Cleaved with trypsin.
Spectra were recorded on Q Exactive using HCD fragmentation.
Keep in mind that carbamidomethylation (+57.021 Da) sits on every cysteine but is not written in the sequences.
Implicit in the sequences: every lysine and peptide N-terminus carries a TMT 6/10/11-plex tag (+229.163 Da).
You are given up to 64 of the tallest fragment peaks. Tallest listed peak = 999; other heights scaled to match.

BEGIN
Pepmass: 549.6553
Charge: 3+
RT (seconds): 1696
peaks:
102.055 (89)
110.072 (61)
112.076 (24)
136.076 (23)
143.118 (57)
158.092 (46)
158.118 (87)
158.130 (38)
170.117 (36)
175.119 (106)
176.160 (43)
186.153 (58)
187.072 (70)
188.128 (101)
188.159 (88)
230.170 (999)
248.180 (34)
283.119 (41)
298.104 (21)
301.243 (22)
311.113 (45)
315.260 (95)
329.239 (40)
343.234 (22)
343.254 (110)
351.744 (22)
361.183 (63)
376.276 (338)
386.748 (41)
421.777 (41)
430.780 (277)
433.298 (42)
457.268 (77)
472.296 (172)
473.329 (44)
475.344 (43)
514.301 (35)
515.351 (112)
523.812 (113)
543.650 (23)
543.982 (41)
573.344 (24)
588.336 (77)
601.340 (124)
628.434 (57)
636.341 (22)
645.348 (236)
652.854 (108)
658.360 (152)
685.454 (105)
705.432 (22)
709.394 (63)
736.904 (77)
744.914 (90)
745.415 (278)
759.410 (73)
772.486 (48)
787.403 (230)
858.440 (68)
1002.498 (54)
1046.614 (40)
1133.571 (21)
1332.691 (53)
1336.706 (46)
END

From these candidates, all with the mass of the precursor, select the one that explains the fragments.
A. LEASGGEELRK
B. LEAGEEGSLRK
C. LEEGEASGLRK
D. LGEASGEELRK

C.

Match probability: 99%
Explained peaks: 102.055 -> imm. E, 187.072 -> EG internal, 230.170 -> tag ion, 315.260 -> a1, 343.234 -> y4-17^2, 343.254 -> b1, 351.744 -> y4^2, 376.276 -> y1, 386.748 -> y5-17^2, 421.777 -> y6-18^2, 430.780 -> y6^2, 472.296 -> b2, 515.351 -> y2-17, 523.812 -> y8^2, 543.650 -> parent-18^3, 543.982 -> parent-17^3, 573.344 -> a3, 588.336 -> y9^2, 601.340 -> b3, 628.434 -> y3-17, 636.341 -> b10^2, 652.854 -> y10^2, 658.360 -> b4, 685.454 -> y4-17, 759.410 -> a5, 772.486 -> y5-17, 787.403 -> b5, 858.440 -> b6, 1002.498 -> b8, 1046.614 -> y8